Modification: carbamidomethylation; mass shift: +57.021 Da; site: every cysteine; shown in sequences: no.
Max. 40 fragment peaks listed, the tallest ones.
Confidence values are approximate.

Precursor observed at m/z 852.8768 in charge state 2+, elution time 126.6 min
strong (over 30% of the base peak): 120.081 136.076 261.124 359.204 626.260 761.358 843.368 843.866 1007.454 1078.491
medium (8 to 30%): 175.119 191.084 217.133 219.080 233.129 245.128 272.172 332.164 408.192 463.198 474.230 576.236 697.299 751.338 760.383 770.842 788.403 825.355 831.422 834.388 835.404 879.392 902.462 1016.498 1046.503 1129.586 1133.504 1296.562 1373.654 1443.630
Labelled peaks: nothing assigned
Candidates, best first: no reliable match

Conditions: The sample: organism: Synechococcus; treatment: cyanophage infection. Digest: trypsin. The peptide ions were fragmented by HCD; the mass spectrometer was Q Exactive.